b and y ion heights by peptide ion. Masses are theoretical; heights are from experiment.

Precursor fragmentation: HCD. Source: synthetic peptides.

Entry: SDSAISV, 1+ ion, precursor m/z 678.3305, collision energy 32
203.066, 25 b2
205.118, 23 y2
290.098, 51 b3
318.202, 8 y3
361.135, 100 b4
474.219, 18 b5
561.251, 5 b6

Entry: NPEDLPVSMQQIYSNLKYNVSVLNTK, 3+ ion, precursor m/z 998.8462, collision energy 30
147.113, 6 y1
212.103, 25 b2
248.160, 11 y2
341.146, 15 b3
362.203, 21 y3
456.173, 93 b4
475.287, 29 y4
569.257, 40 b5
574.356, 7 y5
661.388, 25 y6
666.309, 3 b6
740.412, 6 y13(2+)
760.456, 4 y7
765.378, 4 b7
821.944, 7 y14(2+)
874.499, 12 y8
878.486, 3 y15(2+)
942.515, 10 y16(2+)
1006.544, 6 y17(2+)
1037.563, 22 y9
1072.064, 10 y18(2+)
1115.580, 25 y19(2+)
1165.115, 4 y20(2+)
1165.658, 18 y10
1213.641, 100 y21(2+)
1270.183, 8 y22(2+)
1278.742, 4 y11
1327.697, 10 y23(2+)
1392.218, 3 y24(2+)
1392.785, 8 y12
1479.817, 12 y13
1642.880, 10 y14

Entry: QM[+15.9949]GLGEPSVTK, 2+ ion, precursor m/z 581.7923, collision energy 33
147.113, 15 y1
248.160, 42 y2
276.101, 11 b2
333.123, 3 b3
347.229, 9 y3
434.261, 5 y4
446.207, 2 b4
503.228, 1 b5
517.763, 2 y10(2+)
531.314, 100 y5
632.271, 3 b6
660.356, 8 y6
717.378, 92 y7
816.356, 1 b8
830.462, 10 y8
887.483, 61 y9
1034.519, 4 y10

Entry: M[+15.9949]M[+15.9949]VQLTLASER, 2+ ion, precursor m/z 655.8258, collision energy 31
175.119, 33 y1
295.078, 67 b2
304.162, 7 y2
391.194, 17 y3
394.146, 24 b3
462.231, 25 y4
522.205, 10 b4
575.315, 30 y5
582.308, 3 y10(2+)
635.289, 6 b5
676.362, 77 y6
789.446, 66 y7
849.421, 2 b7
917.505, 100 y8
920.458, 3 b8
1016.573, 75 y9
1163.609, 5 y10

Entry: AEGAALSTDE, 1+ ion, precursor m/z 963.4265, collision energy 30
148.060, 7 y1
201.087, 9 b2
258.108, 50 b3
263.087, 29 y2
329.146, 47 b4
364.135, 12 y3
400.183, 100 b5
451.167, 16 y4
513.267, 38 b6
564.251, 20 y5
600.299, 11 b7